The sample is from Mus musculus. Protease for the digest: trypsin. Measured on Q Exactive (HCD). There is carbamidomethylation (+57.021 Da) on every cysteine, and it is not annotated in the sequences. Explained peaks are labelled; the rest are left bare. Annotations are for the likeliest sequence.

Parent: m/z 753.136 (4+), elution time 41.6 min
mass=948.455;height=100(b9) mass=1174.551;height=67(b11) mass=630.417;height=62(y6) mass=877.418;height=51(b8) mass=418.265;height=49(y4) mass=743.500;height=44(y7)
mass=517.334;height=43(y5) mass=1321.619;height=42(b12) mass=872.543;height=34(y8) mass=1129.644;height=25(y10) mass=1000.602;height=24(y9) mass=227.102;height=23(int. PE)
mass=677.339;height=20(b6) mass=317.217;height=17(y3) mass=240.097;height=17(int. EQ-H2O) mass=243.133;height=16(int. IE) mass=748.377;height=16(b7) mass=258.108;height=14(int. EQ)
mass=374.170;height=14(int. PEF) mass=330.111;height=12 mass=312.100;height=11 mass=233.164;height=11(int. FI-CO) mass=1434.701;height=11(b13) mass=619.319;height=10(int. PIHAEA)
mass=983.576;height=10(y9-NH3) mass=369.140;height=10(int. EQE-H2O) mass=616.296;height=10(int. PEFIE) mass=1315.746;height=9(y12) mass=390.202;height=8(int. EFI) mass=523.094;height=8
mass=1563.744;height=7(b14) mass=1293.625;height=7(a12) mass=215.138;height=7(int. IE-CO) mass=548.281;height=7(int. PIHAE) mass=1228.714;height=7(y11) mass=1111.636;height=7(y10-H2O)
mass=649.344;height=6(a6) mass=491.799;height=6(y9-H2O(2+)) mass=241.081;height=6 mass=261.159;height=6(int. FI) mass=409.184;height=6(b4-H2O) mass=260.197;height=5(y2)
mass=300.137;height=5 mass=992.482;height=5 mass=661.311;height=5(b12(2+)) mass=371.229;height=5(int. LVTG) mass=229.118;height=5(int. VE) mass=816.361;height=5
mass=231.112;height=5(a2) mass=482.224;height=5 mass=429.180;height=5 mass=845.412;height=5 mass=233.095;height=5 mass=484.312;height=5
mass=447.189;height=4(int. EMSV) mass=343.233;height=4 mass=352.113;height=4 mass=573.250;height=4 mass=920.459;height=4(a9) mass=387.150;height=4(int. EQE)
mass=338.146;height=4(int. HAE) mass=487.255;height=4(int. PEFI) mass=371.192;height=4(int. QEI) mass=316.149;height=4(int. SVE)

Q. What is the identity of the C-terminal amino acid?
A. Lysine (K).

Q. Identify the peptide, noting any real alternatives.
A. (pyro)-QFAPIHAEAPEFIEMSVEQEILVTGIK
Estimated confidence: 0.99

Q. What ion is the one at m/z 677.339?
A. What appears at m/z 677.339 is b6, namely the first 6 residues (QFAPIH), charge 1+.

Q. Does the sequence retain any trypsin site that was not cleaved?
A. No missed cleavages.